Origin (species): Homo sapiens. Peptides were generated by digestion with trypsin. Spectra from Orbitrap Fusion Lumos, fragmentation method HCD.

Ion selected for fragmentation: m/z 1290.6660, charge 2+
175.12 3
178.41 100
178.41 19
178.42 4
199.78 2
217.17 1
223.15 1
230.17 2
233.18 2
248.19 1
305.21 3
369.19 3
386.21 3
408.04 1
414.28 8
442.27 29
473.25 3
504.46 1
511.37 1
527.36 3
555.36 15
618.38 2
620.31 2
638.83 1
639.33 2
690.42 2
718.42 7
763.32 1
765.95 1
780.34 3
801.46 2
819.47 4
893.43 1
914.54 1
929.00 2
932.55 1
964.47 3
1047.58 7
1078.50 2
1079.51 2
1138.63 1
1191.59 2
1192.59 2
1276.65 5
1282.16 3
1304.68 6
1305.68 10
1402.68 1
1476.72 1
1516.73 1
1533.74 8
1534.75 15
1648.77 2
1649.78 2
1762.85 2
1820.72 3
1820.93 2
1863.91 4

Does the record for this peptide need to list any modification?
Affirmative: a TMTpro tag on the N-terminus and carbamidomethylation on C15.

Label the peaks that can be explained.
y1 +R = 175.12, y3 +PN = 386.21, y4 +S = 473.25, y5 +F = 620.31, y6 +C[Carbamidomethyl] = 780.34, y7 +L = 893.43, y8 +A = 964.47, y9 +N = 1078.50, y10 +I = 1191.59, y11 +I = 1304.68, y13 +GD = 1476.72, y14 +G = 1533.74, y15 +D = 1648.77, b1 +[TMTpro]-H = 442.27, b2 +L = 555.36, b3 +Y = 718.42, b4 +T = 819.47, b5 +L = 932.55, b6 +D = 1047.58, b9 +GGD = 1276.65, y3-NH3 = 369.19, y6-NH3 = 763.32, y12-NH3 = 1402.68, b4-H2O = 801.46, b5-H2O = 914.54, a1 = 414.28, a2 = 527.36, a3 = 690.42, prec-NH3²⁺ = 1282.16, cleaved tag = 305.21, y9 13C = 1079.51, y10 13C = 1192.59, y11 13C = 1305.68, y14 13C = 1534.75, y15 13C = 1649.78

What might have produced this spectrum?
[TMTpro]-HLYTLDGGDIINALC[Carbamidomethyl]FSPNR [very high, 99%]

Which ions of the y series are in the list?
y1, y3, y4, y5, y6, y7, y8, y9, y10, y11, y13, y14 and y15.

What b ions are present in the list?
b1, b2, b3, b4, b5, b6 and b9.

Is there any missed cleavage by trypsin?
None present.

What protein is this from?
Small ribosomal subunit protein RACK1 (RACK1, P63244), residues 226 to 245.